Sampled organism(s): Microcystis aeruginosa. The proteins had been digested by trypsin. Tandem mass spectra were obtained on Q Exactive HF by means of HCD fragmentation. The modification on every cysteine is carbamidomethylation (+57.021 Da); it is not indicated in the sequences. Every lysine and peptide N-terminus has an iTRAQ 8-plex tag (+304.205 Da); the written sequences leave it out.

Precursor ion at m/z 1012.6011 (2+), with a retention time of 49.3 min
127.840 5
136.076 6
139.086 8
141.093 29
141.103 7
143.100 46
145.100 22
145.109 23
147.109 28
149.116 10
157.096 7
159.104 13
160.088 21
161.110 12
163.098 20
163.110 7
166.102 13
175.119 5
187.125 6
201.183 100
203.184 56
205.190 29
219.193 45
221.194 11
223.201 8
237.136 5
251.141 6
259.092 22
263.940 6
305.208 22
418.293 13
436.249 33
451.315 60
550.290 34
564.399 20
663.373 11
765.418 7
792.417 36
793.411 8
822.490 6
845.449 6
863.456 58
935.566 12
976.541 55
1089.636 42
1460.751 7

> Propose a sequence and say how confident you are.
{"MNLEAIILEEIK": "very high, 99%"}

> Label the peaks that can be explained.
451.315 is y1, 564.399 is y2, 822.490 is y4, 935.566 is y5, 436.249 is b1, 550.290 is b2, 663.373 is b3, 792.417 is b4, 863.456 is b5, 976.541 is b6, 1089.636 is b7, 845.449 is b5-H2O

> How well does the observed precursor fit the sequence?
The calculated m/z equals 1012.5997; accordingly, the error equals +1.4 ppm.

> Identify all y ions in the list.
y1, y2, y4 and y5.

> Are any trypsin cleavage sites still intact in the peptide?
Zero.

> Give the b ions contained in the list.
b1, b2, b3, b4, b5, b6 and b7.